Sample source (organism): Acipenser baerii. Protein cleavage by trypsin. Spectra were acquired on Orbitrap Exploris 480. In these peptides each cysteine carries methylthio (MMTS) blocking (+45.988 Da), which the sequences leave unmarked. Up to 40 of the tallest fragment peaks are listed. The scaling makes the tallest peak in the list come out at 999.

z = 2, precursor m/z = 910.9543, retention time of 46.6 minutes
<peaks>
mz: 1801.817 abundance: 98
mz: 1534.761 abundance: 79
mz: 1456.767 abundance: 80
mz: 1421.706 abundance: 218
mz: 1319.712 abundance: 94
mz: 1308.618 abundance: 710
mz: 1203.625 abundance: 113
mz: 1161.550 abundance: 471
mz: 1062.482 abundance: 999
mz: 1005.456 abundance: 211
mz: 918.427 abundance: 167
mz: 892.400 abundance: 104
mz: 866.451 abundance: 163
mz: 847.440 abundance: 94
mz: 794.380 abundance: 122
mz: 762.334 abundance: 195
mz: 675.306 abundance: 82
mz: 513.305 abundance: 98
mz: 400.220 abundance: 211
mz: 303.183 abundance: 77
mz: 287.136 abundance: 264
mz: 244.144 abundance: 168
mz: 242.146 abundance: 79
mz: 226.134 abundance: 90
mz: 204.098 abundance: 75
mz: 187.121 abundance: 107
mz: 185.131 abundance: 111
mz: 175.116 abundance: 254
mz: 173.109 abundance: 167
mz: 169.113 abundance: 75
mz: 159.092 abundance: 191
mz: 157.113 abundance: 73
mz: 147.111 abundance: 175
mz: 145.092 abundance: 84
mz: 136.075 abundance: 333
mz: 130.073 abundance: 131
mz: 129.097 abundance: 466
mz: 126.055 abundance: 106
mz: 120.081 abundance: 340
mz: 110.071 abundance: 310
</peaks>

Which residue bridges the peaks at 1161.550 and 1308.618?
The match is phenylalanine (F): gap 147.068, residue mass 147.068.

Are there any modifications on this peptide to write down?
Negative.

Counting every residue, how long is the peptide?
19 amino acid residues.

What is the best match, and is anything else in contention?
  SAQLLFVGSGVSGGEEGAR 99%

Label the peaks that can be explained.
immonium F at 120.081, y1 at 175.116, b3 at 287.136, y3 at 303.183, b4 at 400.220, b5 at 513.305, y7 at 675.306, y8 at 762.334, y10 at 918.427, y11 at 1005.456, y12 at 1062.482, y13 at 1161.550, b13 at 1203.625, y14 at 1308.618, y15 at 1421.706

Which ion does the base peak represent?
The peak at m/z 1062.482 is y12: the last 12 residues (GSGVSGGEEGAR), charge 1+.

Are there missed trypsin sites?
No.

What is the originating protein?
6-phosphogluconate dehydrogenase, decarboxylating (EOD39_12841, A0A444UK28, Acipenser ruthenus), residues 455 to 473; number of other genes with the same peptide: 1.